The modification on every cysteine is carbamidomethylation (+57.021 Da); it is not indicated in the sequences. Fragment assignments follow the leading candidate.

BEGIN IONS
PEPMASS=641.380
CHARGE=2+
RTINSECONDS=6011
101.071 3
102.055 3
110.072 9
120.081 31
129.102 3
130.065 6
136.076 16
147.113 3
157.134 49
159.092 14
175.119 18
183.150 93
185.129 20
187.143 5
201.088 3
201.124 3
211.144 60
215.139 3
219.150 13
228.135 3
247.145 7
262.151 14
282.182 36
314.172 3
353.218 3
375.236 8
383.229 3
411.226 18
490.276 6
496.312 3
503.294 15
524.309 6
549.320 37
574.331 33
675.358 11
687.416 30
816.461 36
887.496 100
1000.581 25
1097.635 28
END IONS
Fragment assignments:
101.071 Q immonium
102.055 E immonium
157.134 a2
175.119 y1
183.150 LP-CO internal
185.129 b2
201.088 AE internal
201.124 LS internal
211.144 LP internal
262.151 y2
282.182 b3
314.172 LAE internal
375.236 y3
411.226 PLAE internal
503.294 y4
524.309 PLAEL internal
549.320 y10(2+)
574.331 y5
687.416 y6
816.461 y7
887.496 y8
1000.581 y9
1097.635 y10
Leading candidate: ALPLAELAQLSR
How sure: very high
Molecular formula: C57H100N16O17; Calculated monoisotopic mass: 1280.7452 Da; Matched intensity: 82%; Cleavages seen: 10 of 11; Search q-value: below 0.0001; Organism: Paracoccus denitrificans; Residues the ladder does not order: A1-L2

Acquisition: The biological material was derived from Paracoccus denitrificans PD1222. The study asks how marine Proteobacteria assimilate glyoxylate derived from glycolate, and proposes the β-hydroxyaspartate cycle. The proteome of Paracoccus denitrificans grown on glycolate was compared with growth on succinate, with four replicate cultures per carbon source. Experimental condition: strain: PD1222; material: cells; time: mid-exponential phase; extract: SDS lysate, tryptic peptides (SP3). Protease used: trypsin. The experiment used Q Exactive as its mass spectrometer.